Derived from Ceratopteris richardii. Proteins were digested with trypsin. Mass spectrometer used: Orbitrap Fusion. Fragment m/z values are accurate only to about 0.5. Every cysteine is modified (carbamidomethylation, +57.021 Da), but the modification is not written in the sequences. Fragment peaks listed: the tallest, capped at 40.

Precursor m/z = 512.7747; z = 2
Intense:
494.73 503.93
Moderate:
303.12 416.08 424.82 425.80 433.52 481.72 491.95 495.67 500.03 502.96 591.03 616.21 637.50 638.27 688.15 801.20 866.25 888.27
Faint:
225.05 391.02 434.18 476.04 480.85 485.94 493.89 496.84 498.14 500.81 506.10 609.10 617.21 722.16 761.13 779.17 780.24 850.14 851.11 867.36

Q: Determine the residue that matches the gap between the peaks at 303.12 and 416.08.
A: The gap comes to 112.96. The residue that fits is leucine or isoleucine (L/I), residue mass 113.08.

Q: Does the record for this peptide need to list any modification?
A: No, there is none to report.

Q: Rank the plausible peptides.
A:
#1 GTSYTVLQR (near certain)

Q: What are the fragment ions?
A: 303.12 y2, 416.08 y3, 616.21 y5, 866.25 y7, 609.10 b6, 722.16 b7, 850.14 b8, 498.14 y4-NH3, 424.82 y7-H2O 2+, 391.02 b4-H2O, 491.95 b5-H2O, 591.03 b6-H2O, 503.93 precursor-H2O 2+, 617.21 y5 iso1, 851.11 b8 iso1, 867.36 y7 iso1

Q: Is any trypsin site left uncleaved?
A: No missed cleavages.

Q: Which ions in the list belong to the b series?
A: b6, b7 and b8.

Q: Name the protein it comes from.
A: Protein RETICULATA-RELATED 4, chloroplastic-like (KP509_29G029100, A0A8T2R7Z9), residues 280 to 288.